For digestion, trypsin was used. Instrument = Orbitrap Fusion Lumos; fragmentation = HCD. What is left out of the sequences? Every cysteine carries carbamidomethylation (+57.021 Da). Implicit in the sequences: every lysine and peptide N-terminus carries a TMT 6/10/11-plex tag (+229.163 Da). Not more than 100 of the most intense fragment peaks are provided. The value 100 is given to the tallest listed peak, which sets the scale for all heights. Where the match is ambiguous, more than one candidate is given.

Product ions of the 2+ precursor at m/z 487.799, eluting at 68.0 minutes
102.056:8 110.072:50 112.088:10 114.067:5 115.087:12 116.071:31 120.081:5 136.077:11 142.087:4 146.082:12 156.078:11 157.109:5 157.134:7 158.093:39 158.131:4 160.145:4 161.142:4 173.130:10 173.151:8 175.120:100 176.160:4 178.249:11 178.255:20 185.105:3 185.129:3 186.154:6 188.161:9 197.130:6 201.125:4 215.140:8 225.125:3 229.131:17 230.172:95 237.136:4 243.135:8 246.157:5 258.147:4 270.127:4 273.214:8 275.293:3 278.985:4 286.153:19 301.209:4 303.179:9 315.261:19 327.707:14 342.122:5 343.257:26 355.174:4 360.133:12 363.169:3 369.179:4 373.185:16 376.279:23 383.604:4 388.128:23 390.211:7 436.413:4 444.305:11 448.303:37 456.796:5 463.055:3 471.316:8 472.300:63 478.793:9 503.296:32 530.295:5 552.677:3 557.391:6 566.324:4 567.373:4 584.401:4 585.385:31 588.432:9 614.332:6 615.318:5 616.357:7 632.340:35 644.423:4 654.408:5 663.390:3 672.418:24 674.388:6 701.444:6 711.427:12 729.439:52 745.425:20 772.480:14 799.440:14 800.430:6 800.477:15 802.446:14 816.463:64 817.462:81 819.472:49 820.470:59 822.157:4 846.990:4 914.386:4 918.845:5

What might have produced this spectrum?
IELSGAR
Certainty: 99%
Other contenders: n/a

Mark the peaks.
175.120 is y1, 246.157 is y2, 303.179 is y3, 390.211 is y4, 503.296 is y5, 632.340 is y6, 343.257 is b1, 472.300 is b2, 585.385 is b3, 672.418 is b4, 729.439 is b5, 800.477 is b6, 157.109 is y1-H2O, 158.093 is y1-NH3, 229.131 is y2-NH3, 286.153 is y3-NH3, 373.185 is y4-NH3, 614.332 is y6-H2O, 615.318 is y6-NH3, 567.373 is b3-H2O, 654.408 is b4-H2O, 711.427 is b5-H2O, 315.261 is a1, 444.305 is a2, 557.391 is a3, 644.423 is a4, 701.444 is a5, 772.480 is a6, 478.793 is parent-H2O^2+, 258.147 is int(LSG), 102.056 is imm(E), 112.088 is imm(R-NH3), 230.172 is whole tag

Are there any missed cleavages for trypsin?
No.

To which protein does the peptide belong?
Uncharacterized protein (Dhaf_0629, B8FV49), residues 230 to 236.

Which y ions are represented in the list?
y1, y2, y3, y4, y5 and y6.

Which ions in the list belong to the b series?
b1, b2, b3, b4, b5 and b6.